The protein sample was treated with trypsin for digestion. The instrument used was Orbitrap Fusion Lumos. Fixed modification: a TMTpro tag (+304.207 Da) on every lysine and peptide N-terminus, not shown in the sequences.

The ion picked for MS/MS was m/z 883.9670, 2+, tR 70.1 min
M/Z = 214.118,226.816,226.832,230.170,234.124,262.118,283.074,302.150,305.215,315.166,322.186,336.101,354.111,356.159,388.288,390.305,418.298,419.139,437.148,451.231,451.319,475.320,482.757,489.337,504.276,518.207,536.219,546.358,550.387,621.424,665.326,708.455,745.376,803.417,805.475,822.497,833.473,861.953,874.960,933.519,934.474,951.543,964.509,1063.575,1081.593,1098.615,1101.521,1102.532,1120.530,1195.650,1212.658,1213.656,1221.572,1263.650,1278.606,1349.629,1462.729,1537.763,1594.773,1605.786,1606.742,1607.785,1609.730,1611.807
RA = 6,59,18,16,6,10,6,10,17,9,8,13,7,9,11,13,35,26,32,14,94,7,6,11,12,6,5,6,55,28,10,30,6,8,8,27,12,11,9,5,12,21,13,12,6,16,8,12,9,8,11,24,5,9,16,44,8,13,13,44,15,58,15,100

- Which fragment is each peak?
  305.215,tag ion
390.305,a1+
418.298,b1+
489.337,b2+
504.276,y4+
546.358,b3+
803.417,y7+
805.475,a6+
833.473,b6+
874.960,precursor-H2O++
934.474,y8+
964.509,b7+
1063.575,b8+
1102.532,y10-H2O+
1120.530,y10+
1221.572,y11+
1263.650,b10+
1278.606,y12+
1349.629,y13+

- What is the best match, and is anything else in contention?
  LAGTGEMVAEVTER [secure, 99%]

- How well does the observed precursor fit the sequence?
  The expected m/z is 883.9675, making the error -0.6 ppm.

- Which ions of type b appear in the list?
  b1, b2, b3, b6, b7, b8 and b10.

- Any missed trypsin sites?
  Count: 0.